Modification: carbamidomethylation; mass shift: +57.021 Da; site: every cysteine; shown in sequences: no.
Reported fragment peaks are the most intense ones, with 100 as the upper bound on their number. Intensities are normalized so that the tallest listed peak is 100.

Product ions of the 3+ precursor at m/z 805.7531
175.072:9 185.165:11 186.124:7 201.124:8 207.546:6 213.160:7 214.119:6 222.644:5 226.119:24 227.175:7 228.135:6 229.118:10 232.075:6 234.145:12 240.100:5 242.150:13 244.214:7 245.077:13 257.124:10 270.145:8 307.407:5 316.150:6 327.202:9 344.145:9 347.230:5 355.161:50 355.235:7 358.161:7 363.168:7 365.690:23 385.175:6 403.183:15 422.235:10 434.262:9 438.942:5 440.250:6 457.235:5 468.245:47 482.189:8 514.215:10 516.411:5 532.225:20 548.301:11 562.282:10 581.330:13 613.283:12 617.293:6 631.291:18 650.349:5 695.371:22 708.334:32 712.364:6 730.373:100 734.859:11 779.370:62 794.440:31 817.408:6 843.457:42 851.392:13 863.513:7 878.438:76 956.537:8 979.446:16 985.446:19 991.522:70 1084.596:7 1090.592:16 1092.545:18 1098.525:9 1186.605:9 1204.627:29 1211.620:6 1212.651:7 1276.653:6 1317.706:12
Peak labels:
234.145	y2
347.230	y3
434.262	y4
548.301	y5
708.334	y6
779.370	y7
878.438	y8
991.522	y9
1090.592	y10
1204.627	y11
1317.706	y12
175.072	b2
403.183	b4
532.225	b5
631.291	b6
985.446	b9
1098.525	b10
1211.620	b11
1186.605	y11-18
650.349	y12-18(2+)
270.145	b3-18
385.175	b4-18
514.215	b5-18
613.283	b6-18
185.165	int(VI-28)
186.124	int(NV-28)
201.124	int(SI)
213.160	int(VI)
214.119	int(NV)
226.119	int(PQ)
227.175	int(II)
228.135	int(IN)
229.118	int(ID)
232.075	int(AC)
245.077	int(DE)
316.150	int(SID)
327.202	int(INV)
344.145	int(DEV)
355.161	int(PQE)
358.161	int(IDE)
468.245	int(PQEI)
581.330	int(PQEII)
695.371	int(PQEIIN)
Plausible peptides: {"SSIDEVPQEIINVIVACNSLSK": "99%"}
Modified residues: only the fixed ones
Chemical formula: C103H175N27O37S
Mass error: +0.5 ppm
Explained intensity: 64%
Bond coverage: 16 of 21
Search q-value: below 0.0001
Protein match: Cation-transporting P-typeATPase, putative (EHI_065670, C4LZY3)
Neutral mass: 2414.237 Da
Order not fixed by the main ion series: I3-D4, P7-E9, S21-K22

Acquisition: Sample: Entamoeba histolytica HM-1:IMSS. Sample conditions: strain: HM-1:IMSS; material: trophozoites; genotype: HA-EhRacM overexpression; treatment: DSP crosslinking; medium: BIS medium; extract: anti-HA co-immunoprecipitation eluate. enzyme=trypsin. The peptides were measured on Orbitrap Fusion Lumos.